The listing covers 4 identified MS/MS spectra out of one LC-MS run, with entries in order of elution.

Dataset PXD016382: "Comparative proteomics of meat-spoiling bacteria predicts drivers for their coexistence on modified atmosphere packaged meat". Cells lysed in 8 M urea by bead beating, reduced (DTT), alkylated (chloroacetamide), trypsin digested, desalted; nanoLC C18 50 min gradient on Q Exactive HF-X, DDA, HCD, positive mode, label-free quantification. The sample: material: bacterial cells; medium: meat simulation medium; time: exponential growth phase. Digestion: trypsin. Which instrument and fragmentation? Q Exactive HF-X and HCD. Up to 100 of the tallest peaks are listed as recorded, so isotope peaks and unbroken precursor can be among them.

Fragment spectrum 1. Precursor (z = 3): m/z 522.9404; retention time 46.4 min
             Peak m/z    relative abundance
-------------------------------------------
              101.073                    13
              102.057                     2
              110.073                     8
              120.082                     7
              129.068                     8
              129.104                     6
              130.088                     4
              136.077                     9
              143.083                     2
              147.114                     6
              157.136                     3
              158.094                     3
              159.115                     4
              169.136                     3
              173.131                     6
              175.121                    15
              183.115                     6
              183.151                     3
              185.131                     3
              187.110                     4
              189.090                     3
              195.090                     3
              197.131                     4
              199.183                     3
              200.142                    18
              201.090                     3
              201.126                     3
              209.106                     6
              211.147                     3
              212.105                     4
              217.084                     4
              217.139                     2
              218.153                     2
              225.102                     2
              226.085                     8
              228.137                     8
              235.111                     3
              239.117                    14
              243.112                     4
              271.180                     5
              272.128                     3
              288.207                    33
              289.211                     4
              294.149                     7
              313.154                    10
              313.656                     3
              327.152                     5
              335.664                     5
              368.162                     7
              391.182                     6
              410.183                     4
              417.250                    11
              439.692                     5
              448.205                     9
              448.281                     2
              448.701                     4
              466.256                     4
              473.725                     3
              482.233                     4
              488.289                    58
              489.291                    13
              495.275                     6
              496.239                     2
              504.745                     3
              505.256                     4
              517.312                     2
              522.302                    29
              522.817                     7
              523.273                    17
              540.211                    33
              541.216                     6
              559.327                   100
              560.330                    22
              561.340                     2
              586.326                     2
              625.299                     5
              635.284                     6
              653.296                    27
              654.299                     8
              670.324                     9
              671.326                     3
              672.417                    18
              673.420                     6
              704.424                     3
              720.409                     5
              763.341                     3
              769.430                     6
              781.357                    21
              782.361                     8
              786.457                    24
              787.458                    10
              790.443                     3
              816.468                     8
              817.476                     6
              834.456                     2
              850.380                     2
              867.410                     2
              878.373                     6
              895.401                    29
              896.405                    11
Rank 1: THEGDLQNLAAEIR 0.99
Modifications: none
Matched intensity: 69%
Backbone bonds with an ion: 11 of 13
Precursor neutral mass: 1565.799 Da
Order not fixed by the main ion series: T1-H2, G4-D5
Annotation:
101.073  Q immonium
102.057  E immonium
110.073  H immonium
143.083  internal AA
157.136  internal LA-CO
158.094  y1-NH3+
175.121  y1+
185.131  internal LA
200.142  internal NL-CO
201.090  internal AE
228.137  internal NL
239.117  b2+
243.112  internal QN
271.180  y2-NH3+
272.128  internal AAE
288.207  y2+
289.211  y2+ M+1
327.152  b6++
368.162  b3+
391.182  b7++
417.250  y3+
439.692  b8-NH3++
448.205  b8++
488.289  y4+
489.291  y4+ M+1
496.239  b9-NH3++
504.745  b9++
540.211  b5+
541.216  b5+ M+1
559.327  y5+
560.330  y5+ M+1
625.299  a6+
635.284  b6-H2O+
653.296  b6+
654.299  b6+ M+1
672.417  y6+
673.420  y6+ M+1
763.341  b7-H2O+
769.430  y7-NH3+
781.357  b7+
782.361  b7+ M+1
786.457  y7+
787.458  y7+ M+1
867.410  a8+
878.373  b8-NH3+
895.401  b8+
896.405  b8+ M+1

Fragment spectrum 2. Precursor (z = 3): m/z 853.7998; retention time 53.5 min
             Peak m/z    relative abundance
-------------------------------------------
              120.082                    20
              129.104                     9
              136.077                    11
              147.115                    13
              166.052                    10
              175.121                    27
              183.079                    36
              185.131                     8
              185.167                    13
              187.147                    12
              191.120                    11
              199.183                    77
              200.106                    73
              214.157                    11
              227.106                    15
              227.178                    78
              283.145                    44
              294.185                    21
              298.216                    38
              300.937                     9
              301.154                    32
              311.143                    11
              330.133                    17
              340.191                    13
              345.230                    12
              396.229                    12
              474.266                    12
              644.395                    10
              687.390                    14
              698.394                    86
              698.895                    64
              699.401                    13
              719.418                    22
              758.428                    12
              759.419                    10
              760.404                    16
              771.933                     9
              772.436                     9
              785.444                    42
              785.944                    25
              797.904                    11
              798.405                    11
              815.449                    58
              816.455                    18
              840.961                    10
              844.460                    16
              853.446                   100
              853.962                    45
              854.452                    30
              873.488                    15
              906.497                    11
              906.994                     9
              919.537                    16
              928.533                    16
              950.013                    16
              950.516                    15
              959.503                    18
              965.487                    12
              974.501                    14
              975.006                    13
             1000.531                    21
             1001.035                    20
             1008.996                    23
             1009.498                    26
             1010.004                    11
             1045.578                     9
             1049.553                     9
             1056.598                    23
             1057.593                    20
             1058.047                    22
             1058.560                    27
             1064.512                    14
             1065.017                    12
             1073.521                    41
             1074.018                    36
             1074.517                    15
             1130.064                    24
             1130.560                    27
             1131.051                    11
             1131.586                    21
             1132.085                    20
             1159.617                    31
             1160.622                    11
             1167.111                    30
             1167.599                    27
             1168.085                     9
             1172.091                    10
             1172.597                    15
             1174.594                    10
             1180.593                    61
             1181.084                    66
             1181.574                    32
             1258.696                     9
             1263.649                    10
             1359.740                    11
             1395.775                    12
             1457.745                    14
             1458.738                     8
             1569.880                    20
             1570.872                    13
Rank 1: ILAFDTSNQPLTVSLAEDNQVKR 0.99
Modifications: none
Matched intensity: 28%
Backbone bonds with an ion: 14 of 22
Precursor neutral mass: 2558.378 Da
Order not fixed by the main ion series: N8-Q9, P10-L11, S14-L15, A16-E17, N19-K22
Annotation:
120.082  F immonium
175.121  y1+
199.183  a2+
227.178  b2+
298.216  b3+
644.395  y5+
759.419  y6+
785.444  y14++
785.944  y14++ M+1
840.961  y15-NH3++
906.497  y16++
906.994  y16++ M+1
950.013  y17++
950.516  y17++ M+1
959.503  y8+
1000.531  y18++
1001.035  y18++ M+1
1058.047  y19++
1131.586  y20++
1132.085  y20++ M+1
1159.617  y10+
1160.622  y10+ M+1
1167.111  y21++
1258.696  y11+
1359.740  y12+
1569.880  y14+
1570.872  y14+ M+1
Likely co-fragmented peptide: DVDIAM(+15.99)TALSEAGIQR, 2+, precursor 853.44. Ions: b3+ 330.133, y7+ 760.404, y8+ 873.488, y10+ 1045.578, y12+ 1263.649

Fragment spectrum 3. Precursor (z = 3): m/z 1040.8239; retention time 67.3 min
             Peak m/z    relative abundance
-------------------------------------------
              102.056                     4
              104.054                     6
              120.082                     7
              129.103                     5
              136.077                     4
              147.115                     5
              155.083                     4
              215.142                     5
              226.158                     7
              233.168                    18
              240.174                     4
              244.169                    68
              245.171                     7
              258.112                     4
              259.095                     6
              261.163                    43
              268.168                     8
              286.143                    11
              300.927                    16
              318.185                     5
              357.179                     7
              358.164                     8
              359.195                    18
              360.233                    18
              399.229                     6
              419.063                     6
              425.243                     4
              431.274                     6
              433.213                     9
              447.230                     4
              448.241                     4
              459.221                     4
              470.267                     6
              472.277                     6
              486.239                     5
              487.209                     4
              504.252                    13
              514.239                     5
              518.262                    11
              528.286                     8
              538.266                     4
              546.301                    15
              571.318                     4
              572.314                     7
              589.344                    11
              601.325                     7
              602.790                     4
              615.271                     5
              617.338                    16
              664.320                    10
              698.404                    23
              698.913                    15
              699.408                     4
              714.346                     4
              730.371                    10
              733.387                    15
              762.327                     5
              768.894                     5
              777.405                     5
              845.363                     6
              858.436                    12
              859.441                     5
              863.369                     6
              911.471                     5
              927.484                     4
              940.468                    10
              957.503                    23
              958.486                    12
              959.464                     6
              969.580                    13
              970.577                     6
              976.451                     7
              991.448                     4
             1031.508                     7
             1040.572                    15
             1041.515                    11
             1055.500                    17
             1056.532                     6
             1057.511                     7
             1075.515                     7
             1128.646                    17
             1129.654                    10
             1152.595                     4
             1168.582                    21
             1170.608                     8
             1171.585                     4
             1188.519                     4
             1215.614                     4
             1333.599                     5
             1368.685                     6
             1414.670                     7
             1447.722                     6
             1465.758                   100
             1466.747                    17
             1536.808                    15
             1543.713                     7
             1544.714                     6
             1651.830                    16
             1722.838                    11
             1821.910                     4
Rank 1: ITEDSDTTLVEEMIEDENVVQEEIDPK 0.99
Modifications: none
Matched intensity: 29%
Backbone bonds with an ion: 18 of 26
Precursor neutral mass: 3119.450 Da
Order not fixed by the main ion series: I1-T2, E3-D4, S5-T7, M13-I14, D16-E17, N18-V19
Annotation:
102.056  E immonium
104.054  M immonium
129.103  y1-H2O+
147.115  y1+
215.142  b2+
226.158  y2-H2O+
244.169  y2+
245.171  y2+ M+1
357.179  y6-NH3++
358.164  internal VEE
359.195  y3+
459.221  b4+
472.277  y4+
487.209  internal IEDE
601.325  y5+
730.371  y6+
762.327  b7+
845.363  b8-H2O+
858.436  y7+
859.441  y7+ M+1
863.369  b8+
940.468  y8-NH3+
957.503  y8+
976.451  b9+
1057.511  b10-H2O+
1075.515  b10+
1152.595  y10-H2O+
1170.608  y10+
1333.599  b12+
1414.670  y12+
1543.713  y13+
1544.714  y13+ M+1

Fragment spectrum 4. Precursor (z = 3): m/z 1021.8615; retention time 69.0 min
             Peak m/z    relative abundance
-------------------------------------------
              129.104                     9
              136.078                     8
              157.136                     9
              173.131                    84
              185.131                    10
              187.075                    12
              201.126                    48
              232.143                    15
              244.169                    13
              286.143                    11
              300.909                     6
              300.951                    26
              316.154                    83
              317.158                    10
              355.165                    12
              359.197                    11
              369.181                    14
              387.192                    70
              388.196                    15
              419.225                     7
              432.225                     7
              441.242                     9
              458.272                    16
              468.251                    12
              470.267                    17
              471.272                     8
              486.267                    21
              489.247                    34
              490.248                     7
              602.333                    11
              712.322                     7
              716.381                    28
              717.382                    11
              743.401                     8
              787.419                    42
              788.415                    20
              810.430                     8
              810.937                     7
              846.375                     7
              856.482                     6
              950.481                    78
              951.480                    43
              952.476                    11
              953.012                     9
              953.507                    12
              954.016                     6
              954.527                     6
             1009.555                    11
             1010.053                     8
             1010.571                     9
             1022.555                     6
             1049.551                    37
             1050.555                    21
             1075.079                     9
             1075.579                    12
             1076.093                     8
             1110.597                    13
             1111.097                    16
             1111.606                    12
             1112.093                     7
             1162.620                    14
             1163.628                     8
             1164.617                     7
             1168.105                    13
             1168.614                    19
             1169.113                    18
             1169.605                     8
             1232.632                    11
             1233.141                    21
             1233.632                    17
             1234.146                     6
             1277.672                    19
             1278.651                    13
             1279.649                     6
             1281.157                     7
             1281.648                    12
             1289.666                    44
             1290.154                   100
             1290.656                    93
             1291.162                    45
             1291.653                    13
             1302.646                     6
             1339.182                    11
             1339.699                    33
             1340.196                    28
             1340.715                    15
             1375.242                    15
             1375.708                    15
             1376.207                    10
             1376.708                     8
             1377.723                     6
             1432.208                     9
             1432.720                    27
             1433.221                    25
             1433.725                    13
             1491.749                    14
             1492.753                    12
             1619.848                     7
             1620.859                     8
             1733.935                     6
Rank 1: SLDAVNEDAMITALKDVDIVYANIGAEGR 0.99
Modifications: none
Matched intensity: 65%
Backbone bonds with an ion: 22 of 28
Precursor neutral mass: 3062.563 Da
Order not fixed by the main ion series: S1-L2, T12-L14, D16-V17, A26-E27, G28-R29
Annotation:
136.078  Y immonium
157.136  internal AL-CO
173.131  a2+
185.131  internal AL
187.075  internal DA
201.126  b2+
232.143  y2+
286.143  internal DAV
316.154  b3+
317.158  b3+ M+1
359.197  a4+
369.181  b4-H2O+
387.192  b4+
388.196  b4+ M+1
432.225  y4+
468.251  b5-H2O+
486.267  b5+
489.247  y5+
490.248  y5+ M+1
602.333  y6+
712.322  b7-NH3+
716.381  y7+
717.382  y7+ M+1
787.419  y8+
810.430  y15++
810.937  y15++ M+1
950.481  y9+
951.480  y9+ M+1
952.476  y9+ M+2
953.012  y18++
953.507  y18++ M+1
954.016  y18++ M+2
1009.555  y19++
1010.053  y19++ M+1
1049.551  y10+
1050.555  y10+ M+1
1075.079  y20++
1075.579  y20++ M+1
1110.597  y21++
1111.097  y21++ M+1
1111.606  y21++ M+2
1162.620  y11+
1163.628  y11+ M+1
1168.105  y22++
1168.614  y22++ M+1
1169.113  y22++ M+2
1169.605  y22++ M+3
1232.632  y23++
1233.141  y23++ M+1
1277.672  y12+
1281.157  y24-NH3++
1281.648  y24-NH3++ M+1
1289.666  y24++
1339.182  y25++
1432.208  y27++
1432.720  y27++ M+1
1433.221  y27++ M+2
1433.725  y27++ M+3
1491.749  y14+
1492.753  y14+ M+1
1619.848  y15+
1620.859  y15+ M+1